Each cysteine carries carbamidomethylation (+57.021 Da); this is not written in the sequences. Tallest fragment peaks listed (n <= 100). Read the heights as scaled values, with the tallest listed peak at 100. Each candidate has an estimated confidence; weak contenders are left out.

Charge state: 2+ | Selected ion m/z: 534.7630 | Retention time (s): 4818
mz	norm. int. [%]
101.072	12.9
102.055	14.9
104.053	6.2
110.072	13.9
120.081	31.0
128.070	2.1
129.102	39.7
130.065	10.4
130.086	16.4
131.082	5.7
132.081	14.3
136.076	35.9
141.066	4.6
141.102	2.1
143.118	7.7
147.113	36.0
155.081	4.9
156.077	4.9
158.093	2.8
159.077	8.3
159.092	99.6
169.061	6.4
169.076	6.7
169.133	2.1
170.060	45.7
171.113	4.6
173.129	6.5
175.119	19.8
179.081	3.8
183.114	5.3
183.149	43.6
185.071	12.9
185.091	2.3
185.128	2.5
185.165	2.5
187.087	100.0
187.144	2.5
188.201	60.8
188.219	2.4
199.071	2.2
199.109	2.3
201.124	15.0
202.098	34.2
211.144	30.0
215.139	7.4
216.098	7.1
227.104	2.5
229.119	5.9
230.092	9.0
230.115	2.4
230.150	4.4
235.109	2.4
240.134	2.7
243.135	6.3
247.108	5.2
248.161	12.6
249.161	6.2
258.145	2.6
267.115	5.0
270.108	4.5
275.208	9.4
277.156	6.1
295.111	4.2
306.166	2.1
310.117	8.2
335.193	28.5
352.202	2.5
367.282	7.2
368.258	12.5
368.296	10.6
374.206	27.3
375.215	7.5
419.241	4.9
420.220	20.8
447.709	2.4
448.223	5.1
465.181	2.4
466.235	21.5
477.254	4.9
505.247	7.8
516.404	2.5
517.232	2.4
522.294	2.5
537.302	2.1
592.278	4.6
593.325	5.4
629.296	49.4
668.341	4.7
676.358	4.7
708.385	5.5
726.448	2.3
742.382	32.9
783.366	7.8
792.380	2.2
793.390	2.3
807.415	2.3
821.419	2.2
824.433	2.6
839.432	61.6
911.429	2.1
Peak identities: y1 147.113, y2 248.161, y3 335.193, y4 466.235, y5 629.296, y6 742.382, y7 839.432, y7 2+ 420.220, b1 230.092, y1-H2O 129.102, y1-NH3 130.086, y2-H2O 230.150, y4-H2O 448.223, y7-H2O 821.419, a1 202.098, int PLY 374.206, int PLYM 505.247, int PLYMS 592.278, immonium M 104.053, immonium Y 136.076, immonium W 159.092
Best match: (+43.01)-WPLYMSTK 99%
Theoretical neutral mass: 1067.5110 Da
Mass error: +0.4 ppm
Cleavages seen: 7 of 7
Protein: Isocitrate dehydrogenase [NADP], mitochondrial (IDH2, P48735)
Protein positions: 244-251
Species: Homo sapiens
Observed mass: 1067.511 Da
Order not shown by the fragments: none

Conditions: The sample derives from Homo sapiens. Sample conditions: material: liver tissue; method: LC-MS/MS, Q Exactive HF. Digest: trypsin. Fragmentation method: HCD.